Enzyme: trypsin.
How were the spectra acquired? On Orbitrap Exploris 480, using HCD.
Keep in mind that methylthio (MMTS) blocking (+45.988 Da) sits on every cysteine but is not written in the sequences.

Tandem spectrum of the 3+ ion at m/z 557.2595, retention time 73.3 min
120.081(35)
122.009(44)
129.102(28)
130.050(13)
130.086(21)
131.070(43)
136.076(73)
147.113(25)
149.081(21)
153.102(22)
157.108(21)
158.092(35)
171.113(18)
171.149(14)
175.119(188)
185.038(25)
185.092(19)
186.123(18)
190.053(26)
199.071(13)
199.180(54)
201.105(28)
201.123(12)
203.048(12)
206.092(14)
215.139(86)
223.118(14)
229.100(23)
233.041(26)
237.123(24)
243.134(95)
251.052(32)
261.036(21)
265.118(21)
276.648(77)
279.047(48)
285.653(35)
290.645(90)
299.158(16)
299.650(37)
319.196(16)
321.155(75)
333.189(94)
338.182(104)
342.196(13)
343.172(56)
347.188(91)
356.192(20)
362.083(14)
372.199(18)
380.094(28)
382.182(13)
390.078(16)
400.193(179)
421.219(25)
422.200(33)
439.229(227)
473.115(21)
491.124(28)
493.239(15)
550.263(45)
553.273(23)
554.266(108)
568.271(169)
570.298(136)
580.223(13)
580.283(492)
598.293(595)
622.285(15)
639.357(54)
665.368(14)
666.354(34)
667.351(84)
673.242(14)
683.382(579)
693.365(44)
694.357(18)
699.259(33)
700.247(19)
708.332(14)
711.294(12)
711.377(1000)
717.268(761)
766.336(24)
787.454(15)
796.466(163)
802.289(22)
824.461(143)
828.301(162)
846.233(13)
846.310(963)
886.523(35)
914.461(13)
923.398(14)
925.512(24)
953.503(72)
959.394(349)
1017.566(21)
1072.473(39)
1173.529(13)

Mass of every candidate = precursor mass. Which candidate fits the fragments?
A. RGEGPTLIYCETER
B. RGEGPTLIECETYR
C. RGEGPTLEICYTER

B
Matched b and y fragment ions: 12 for A, 17 for B and 13 for C.

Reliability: firm, 99%
Identified fragments: 175.119: y1; 338.182: y2; 439.229: y3; 568.271: y4; 717.268: y5; 846.310: y6; 959.394: y7; 1072.473: y8; 1173.529: y9; 343.172: b3; 400.193: b4; 598.293: b6; 299.650: b6 2+; 711.377: b7; 356.192: b7 2+; 824.461: b8; 953.503: b9; 157.108: y1-H2O; 158.092: y1-NH3; 321.155: y2-NH3; 421.219: y3-H2O; 422.200: y3-NH3; 550.263: y4-H2O; 699.259: y5-H2O; 700.247: y5-NH3; 828.301: y6-H2O; 382.182: b4-H2O; 580.283: b6-H2O; 290.645: b6-H2O 2+; 693.365: b7-H2O; 694.357: b7-NH3; 347.188: b7-H2O 2+; 372.199: a4; 570.298: a6; 683.382: a7; 796.466: a8; 925.512: a9; 215.139: internal-TL; 237.123: internal-TY-CO; 243.134: internal-IE; 251.052: internal-EC-CO; 261.036: internal-EC-H2O; 265.118: internal-TY; 279.047: internal-EC; 362.083: internal-CET-H2O; 380.094: internal-CET; 136.076: imm. Y